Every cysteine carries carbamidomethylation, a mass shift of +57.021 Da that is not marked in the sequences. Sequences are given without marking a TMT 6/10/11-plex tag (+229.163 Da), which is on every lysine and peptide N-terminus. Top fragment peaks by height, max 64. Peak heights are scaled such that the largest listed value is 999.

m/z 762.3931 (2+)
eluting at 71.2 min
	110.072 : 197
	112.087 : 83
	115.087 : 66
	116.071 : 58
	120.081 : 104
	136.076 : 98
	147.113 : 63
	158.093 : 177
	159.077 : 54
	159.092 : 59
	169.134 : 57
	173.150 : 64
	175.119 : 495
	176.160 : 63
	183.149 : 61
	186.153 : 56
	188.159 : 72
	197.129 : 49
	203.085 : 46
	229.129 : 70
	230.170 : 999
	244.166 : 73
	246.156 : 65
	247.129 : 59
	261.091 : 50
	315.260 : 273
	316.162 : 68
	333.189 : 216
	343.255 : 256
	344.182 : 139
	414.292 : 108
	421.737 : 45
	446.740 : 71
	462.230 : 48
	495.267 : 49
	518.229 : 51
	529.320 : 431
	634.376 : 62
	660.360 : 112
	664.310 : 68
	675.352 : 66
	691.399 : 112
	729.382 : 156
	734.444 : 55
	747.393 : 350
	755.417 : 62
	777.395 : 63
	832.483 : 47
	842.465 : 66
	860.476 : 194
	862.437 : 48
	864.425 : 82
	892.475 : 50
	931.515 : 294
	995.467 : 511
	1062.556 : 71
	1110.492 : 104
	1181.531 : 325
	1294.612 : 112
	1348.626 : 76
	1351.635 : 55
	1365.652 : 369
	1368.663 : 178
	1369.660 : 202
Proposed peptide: IADMSLAMESAR
How sure: very high, 99%
Lower-ranked matches: none in contention
Modified residues: only the fixed ones
Mass error: +2.0 ppm
Share of listed intensity explained: 66%
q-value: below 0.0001
Source protein: Short-chain specific acyl-CoA dehydrogenase, mitochondrial (Arc42, Q9VDT1)
Protein's organism: Drosophila melanogaster
Residues whose order the peaks leave open: none
Peaks accounted for: tag ion (230.170) | y9 (995.467) | y1 (175.119) | b3 (529.320) | b5 (747.393) | y11 (1181.531) | b7 (931.515) | a1 (315.260) | b1 (343.255) | y3 (333.189) | b6 (860.476) | y1-NH3 (158.093) | b5-H2O (729.382) | b4 (660.360) | b2 (414.292) | y10 (1110.492) | imm R-NH3 (112.087) | y8 (864.425) | b8 (1062.556) | y2-NH3 (229.129) | y3-NH3 (316.162) | y6 (664.310) | b6-H2O (842.465) | y2 (246.156) | y7 (777.395) | internal-SA (159.077) | internal-ME (261.091) | y4 (462.230) | a6 (832.483) | internal-AM (203.085)

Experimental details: Origin (species): Drosophila melanogaster. Conditions of this sample: extract: iPOND streptavidin pull-down of EdU-labelled nascent chromatin; multiplexed conditions: EdU pulse and thymidine chase replicates. The protease here was trypsin. The experiment used HCD for fragmentation.